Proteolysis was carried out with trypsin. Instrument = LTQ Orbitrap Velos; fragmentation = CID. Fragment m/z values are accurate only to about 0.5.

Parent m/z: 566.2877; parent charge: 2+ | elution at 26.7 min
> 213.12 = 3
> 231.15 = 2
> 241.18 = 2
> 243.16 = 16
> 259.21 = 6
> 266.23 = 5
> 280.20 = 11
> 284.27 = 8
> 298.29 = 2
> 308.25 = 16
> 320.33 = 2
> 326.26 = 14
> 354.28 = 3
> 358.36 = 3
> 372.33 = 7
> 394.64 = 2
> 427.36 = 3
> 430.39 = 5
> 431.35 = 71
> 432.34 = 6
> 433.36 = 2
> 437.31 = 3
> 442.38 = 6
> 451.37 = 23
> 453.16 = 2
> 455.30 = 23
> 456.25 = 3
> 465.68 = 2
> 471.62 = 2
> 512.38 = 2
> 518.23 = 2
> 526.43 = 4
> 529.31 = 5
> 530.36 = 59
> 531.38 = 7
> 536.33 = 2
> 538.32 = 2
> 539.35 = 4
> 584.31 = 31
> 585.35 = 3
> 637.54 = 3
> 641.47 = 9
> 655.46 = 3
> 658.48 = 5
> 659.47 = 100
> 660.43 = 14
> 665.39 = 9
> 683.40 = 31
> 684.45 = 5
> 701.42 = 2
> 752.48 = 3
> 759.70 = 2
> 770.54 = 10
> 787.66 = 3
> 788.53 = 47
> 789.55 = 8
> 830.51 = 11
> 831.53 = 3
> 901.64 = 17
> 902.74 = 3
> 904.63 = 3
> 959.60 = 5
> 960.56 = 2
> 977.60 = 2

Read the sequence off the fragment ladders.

The precursor, m/z 566.2877 with charge state 2+, has neutral mass 1130.561 Da.

y series (read from the C-terminus; start 19.018, water plus a proton):
y2 284.27: +265.25 = perhaps H + K/Q (order unknown)
y3 431.35: +147.08 = F
y4 530.36: +99.01 = V
y5 659.47: +129.11 = E
y6 788.53: +129.06 = E
y7 901.64: +113.11 = L/I
What is left from the last y ion to MH+: 229.93 = perhaps D + D, or E + T, or M + V (order unknown)

Start at 1.007 (a proton) and follow the b series from the N-terminus:
b2 231.15: +230.14 = perhaps D + D, or E + T, or M + V (order unknown)
b(n) 701.42: +470.27 = residues not identified by this step
b(n) 977.60: +276.18 = perhaps E + F, or E + M(+15.99), or L/I + Y (order unknown)
The whole peptide (MH+ - H2O) lies 135.96 above the last b ion, matching residues not identified by this step

Given the precursor mass, the b ion at 977.60 and the y ion at 284.27 break bonds that are 129.29 apart: E

These steps get as far as [gap 230.14]LEEVFE[gap 135.96], leaving the gaps open. Leu and Ile weigh the same, so both are written L.

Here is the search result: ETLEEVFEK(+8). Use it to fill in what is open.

- ET: calculated 230.090, observed 230.14
- K(+8): calculated 136.109, observed 135.96
Whole peptide: calculated 1130.559 Da, measured 1130.561.

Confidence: near certain
Identified fragments: b2-H2O+ 213.12; b2+ 231.15; y2+ 284.27; b3-H2O+ 326.26; y3+ 431.35; y3+ isotope 432.34; y7++ 451.37; b4-H2O+ 455.30; b4-H2O+ isotope 456.25; y4-H2O+ 512.38; y4+ 530.36; y4+ isotope 531.38; b5-H2O+ 584.31; b5-H2O+ isotope 585.35; y5-H2O+ 641.47; y5+ 659.47; y5+ isotope 660.43; b6-H2O+ 683.40; b6-H2O+ isotope 684.45; b6+ 701.42; y6-H2O+ 770.54; y6+ 788.53; y6+ isotope 789.55; b7-H2O+ 830.51; b7-H2O+ isotope 831.53; y7+ 901.64; y7+ isotope 902.74; b8-H2O+ 959.60; b8-H2O+ isotope 960.56; b8+ 977.60